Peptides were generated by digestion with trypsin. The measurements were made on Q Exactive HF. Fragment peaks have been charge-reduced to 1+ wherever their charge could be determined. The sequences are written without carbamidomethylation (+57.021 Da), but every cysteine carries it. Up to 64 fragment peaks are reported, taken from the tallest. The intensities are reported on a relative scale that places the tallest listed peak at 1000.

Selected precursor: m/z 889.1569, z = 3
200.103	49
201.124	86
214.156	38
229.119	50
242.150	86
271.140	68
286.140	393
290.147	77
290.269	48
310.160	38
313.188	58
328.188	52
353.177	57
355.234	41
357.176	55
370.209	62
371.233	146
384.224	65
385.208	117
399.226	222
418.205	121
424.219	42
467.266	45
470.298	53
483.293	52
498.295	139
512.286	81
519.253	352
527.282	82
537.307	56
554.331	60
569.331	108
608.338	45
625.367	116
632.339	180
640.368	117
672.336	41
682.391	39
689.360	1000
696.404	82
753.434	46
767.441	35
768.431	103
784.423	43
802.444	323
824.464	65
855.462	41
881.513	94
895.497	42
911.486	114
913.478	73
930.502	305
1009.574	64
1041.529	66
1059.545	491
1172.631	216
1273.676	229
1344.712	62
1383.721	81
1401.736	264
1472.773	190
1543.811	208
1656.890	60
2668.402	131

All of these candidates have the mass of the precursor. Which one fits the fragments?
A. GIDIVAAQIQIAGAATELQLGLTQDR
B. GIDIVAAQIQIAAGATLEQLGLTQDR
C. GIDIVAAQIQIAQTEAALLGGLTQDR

The peptide is GIDIVAAQIQIAAGATLEQLGLTQDR (B). Matched b and y fragment ions: 21 for A, 23 for B and 17 for C.

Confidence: secure
Peak annotations:
y2	290.15
y3	418.21
y4	519.25
y5	632.34
y6	689.36
y7	802.44
y8	930.50
y9	1059.55
y10	1172.63
y11	1273.68
y12	1344.71
y13	1401.74
y14	1472.77
y15	1543.81
y16	1656.89
b3	286.14
b4	399.23
b5	498.30
b6	569.33
b7	640.37
b8	768.43
b9	881.51
b10	1009.57
y6-NH3	672.34
y8-NH3	913.48
y9-H2O	1041.53
y13-H2O	1383.72
a4	371.23
a5	470.30
AQ internal	200.10
ID-CO internal	201.12
QI-CO internal	214.16
ID internal	229.12
QI internal	242.15
AAQ internal	271.14
AQI internal	313.19
DIV internal	328.19
IQI internal	355.23
QIQ internal	370.21
AAQI internal	384.22
QIQI internal	483.29